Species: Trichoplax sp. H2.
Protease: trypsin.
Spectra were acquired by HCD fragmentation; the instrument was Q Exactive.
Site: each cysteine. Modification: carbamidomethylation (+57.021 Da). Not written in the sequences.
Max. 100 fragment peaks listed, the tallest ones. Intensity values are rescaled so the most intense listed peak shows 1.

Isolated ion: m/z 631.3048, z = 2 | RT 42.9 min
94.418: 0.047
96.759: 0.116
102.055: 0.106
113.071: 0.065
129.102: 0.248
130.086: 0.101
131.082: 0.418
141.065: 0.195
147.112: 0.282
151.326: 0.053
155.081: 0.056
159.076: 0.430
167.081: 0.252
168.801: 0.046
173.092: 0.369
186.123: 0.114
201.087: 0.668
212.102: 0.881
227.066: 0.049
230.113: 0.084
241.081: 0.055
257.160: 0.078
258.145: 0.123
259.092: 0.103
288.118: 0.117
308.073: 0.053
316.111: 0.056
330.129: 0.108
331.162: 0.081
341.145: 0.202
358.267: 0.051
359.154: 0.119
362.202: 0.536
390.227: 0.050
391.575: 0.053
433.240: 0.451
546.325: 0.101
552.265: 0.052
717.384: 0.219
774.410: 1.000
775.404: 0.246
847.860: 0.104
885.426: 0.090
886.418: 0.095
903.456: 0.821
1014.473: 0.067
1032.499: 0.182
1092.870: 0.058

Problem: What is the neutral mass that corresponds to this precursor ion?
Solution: Subtract 1.00728 from the m/z and multiply the result by 2: 1260.595 Da.

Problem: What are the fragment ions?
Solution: y1 147.11, y3 362.20, y4 433.24, y5 546.33, y7 717.38, y8 774.41, y9 903.46, y10 1032.50, y11++ 552.27, b2 159.08, b3 230.11, b4 359.15, y1-H2O 129.10, y1-NH3 130.09, y2-H2O 257.16, y2-NH3 258.15, y9-H2O 885.43, y9-NH3 886.42, y10-H2O 1014.47, b2-H2O 141.07, b3-H2O 212.10, b4-H2O 341.15, a2 131.08, a4 331.16, internal-AE-CO 173.09, internal-AE 201.09, internal-EE-H2O 241.08, internal-EE 259.09, internal-SAE 288.12, internal-EEG 316.11, internal-AEE 330.13, imm. E 102.06

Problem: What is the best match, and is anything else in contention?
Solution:
  ASAEEGGNIASQK [99%]

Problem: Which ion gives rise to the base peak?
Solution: The peak at m/z 774.410 is the ion y8, which here means the last 8 residues (GGNIASQK), charge 1+.